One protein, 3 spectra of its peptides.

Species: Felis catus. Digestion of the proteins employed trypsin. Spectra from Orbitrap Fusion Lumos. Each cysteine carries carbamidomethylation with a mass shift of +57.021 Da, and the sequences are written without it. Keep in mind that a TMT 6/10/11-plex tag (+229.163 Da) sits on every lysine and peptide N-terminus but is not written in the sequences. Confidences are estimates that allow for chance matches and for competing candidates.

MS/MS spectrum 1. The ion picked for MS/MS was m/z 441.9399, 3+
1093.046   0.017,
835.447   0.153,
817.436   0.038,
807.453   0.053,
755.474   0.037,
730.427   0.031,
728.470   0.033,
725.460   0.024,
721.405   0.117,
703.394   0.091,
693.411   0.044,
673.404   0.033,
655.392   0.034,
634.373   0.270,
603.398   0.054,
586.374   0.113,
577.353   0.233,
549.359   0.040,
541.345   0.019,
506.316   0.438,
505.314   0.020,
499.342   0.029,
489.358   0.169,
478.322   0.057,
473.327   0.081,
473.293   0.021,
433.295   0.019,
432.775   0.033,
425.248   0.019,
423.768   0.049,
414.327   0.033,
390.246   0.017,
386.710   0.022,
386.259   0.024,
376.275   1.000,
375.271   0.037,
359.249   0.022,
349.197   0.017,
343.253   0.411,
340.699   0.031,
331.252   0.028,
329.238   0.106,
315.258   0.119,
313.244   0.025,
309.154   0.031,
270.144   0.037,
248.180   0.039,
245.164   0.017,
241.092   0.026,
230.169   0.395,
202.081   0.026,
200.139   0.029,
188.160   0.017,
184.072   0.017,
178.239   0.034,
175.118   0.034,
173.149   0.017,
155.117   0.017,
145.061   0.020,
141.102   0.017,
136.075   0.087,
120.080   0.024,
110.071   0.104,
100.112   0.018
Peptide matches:
1. LYAGSNIK [almost certain]
Peak identities: imm(Y) 136.075, int(GS) 145.061, int(SN-H2O) 184.072, int(SN) 202.081, cleaved tag 230.169, a1 315.258, b1 343.253, y1-NH3 359.249, y1 376.275, a2 478.322, y2 489.358, b2 506.316, a3 549.359, b3 577.353, y3-NH3 586.374, y3 603.398, b4 634.373, y4-NH3 673.404, a5 693.411, b5-H2O 703.394, b5 721.405, y5-NH3 730.427, a6 807.453, b6-H2O 817.436, b6 835.447

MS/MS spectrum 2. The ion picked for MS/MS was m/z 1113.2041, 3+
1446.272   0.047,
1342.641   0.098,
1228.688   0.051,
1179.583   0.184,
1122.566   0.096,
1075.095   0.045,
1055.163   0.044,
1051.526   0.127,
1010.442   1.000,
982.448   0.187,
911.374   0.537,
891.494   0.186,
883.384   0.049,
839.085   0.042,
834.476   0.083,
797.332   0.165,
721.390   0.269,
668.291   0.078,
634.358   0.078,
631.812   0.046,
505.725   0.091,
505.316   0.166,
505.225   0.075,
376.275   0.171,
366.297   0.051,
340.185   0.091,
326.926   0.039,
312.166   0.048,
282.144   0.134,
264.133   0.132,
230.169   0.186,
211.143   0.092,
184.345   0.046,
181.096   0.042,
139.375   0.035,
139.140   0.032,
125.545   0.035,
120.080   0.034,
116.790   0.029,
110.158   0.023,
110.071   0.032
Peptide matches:
1. CDYENVPTTVFTPLEYGACGLSEEK [almost certain]
Peak identities: imm(F) 120.080, int(PL) 211.143, cleaved tag 230.169, int(PLE) 340.185, y1 376.275, b2 505.225, y2 505.316, y3 634.358, b3 668.291, y4 721.390, b4 797.332, y5 834.476, a5 883.384, y6 891.494, b5 911.374, a6 982.448, b6 1010.442, y7 1051.526, y8 1122.566, y9 1179.583, y10 1342.641

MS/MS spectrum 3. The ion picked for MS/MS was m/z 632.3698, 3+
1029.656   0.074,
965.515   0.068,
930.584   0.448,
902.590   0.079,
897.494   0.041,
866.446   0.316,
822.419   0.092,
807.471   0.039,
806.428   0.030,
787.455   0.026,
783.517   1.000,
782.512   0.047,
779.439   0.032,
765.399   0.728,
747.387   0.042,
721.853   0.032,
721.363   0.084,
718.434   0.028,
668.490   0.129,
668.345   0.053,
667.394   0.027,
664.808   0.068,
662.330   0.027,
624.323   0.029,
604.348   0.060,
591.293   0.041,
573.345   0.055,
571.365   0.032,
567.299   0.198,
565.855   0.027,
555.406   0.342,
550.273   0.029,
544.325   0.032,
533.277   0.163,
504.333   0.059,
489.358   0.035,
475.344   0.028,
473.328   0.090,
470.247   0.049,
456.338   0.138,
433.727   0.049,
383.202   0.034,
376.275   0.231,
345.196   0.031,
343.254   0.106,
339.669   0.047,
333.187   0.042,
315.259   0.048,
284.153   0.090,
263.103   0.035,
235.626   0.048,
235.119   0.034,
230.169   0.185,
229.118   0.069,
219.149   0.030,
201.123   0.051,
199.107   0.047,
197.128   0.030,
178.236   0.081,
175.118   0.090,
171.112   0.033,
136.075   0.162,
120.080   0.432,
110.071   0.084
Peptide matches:
1. ILVLDFVTPTPHGTR [almost certain]
Peak identities: imm(H) 110.071, imm(F) 120.080, int(TP-CO) 171.112, y1 175.118, int(TP) 199.107, int(VT) 201.123, int(LD) 229.118, cleaved tag 230.169, int(PH) 235.119, y4++ 235.626, int(DF) 263.103, y5++ 284.153, a1 315.259, y3 333.187, b1 343.254, y7++ 383.202, y8++ 433.727, b2 456.338, y4 470.247, y5-NH3 550.273, b3 555.406, y5 567.299, y6 668.345, b4 668.490, y7-H2O 747.387, y7 765.399, b5 783.517, y8 866.446, a6 902.590, b6 930.584, y9 965.515, b7 1029.656

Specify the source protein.
Thioredoxin reductase 1, cytoplasmic (TXNRD1, A0ABI7XWG7).

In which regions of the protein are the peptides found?
ILVLDFVTPTPHGTR (203-217), LYAGSNIK (522-529), CDYENVPTTVFTPLEYGACGLSEEK (530-554).

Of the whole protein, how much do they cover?
48 out of 662 residues (7%).